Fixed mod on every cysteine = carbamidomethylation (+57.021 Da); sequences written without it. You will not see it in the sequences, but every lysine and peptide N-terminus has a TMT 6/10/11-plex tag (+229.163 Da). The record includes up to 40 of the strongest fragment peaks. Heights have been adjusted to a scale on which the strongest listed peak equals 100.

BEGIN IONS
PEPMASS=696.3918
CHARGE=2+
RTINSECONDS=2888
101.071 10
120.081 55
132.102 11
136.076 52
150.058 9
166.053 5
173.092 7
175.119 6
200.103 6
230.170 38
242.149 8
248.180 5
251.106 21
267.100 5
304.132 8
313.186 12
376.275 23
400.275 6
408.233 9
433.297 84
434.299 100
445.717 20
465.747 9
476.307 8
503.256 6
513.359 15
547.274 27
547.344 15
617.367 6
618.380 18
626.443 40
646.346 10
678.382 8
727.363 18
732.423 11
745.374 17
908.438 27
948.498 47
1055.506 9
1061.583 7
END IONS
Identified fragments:
101.071,imm. Q
120.081,imm. F
132.102,y1
230.170,whole tag
242.149,internal VAA
313.186,y3-H2O
476.307,b2
547.344,b3
618.380,b4
732.423,b5
948.498,b7
1061.583,b8
Interpretation: FVAANTDIQAL
Match confidence: 99%
Lower-ranked matches: -
Mods: only the fixed ones
Formula: C60[13C]4H103N14[15N]O19
Theoretical neutral mass: 1390.7659 Da
Error: +2.2 ppm
Bonds covered: 7 of 10
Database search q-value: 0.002
Measured neutral mass: 1390.769 Da

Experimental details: The sample material stems from Oceanidesulfovibrio marinus. Experimental condition: run type: fraction series; strain: CS1; material: cells. The protease used was trypsin. Acquired on Q Exactive Plus with HCD.